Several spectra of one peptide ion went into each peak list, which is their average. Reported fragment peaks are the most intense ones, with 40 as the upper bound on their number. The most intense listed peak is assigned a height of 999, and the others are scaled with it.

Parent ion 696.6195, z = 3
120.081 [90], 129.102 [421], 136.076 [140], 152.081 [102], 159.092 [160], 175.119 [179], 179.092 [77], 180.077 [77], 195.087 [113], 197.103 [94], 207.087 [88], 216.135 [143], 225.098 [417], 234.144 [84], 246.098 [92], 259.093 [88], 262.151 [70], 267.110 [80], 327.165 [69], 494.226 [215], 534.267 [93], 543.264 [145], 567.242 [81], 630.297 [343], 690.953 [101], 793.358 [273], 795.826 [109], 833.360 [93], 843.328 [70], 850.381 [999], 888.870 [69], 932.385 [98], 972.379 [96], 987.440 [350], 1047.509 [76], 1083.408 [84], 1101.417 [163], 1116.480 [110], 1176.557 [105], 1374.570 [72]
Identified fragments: y1 +R = 175.119, y2 +S = 262.151, y5 +SGH = 543.264, y6 +S = 630.297, y7 +Y = 793.358, y8 +G = 850.381, y9 +H = 987.440, y9^2+ = 494.226, y10 +E = 1116.480, y12 +EE = 1374.570, y14^2+ +SE = 795.826, y15^2+ +W = 888.870, y16^2+ +S = 932.385, b2 +HS = 225.098, b7 = 843.328, b8 +E = 972.379, b9 +E = 1101.417, y8-NH3 = 833.360, b2-H2O = 207.087, b9-H2O = 1083.408, a2 = 197.103, int. HG = 195.087, int. EE = 259.093, int. EH = 267.110, Imm-Y = 136.076, Imm-W = 159.092
Assignment: HSSWSEEEEHGYSSGHSR
How sure: 99%
PTMs: none
Chemical formula: C86H118N28O34
Monoisotopic mass: 2086.8365 Da
Intensity explained: 75%
Bonds covered: 13 of 17

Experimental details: The material is from Homo sapiens. The experiment used HCD for fragmentation.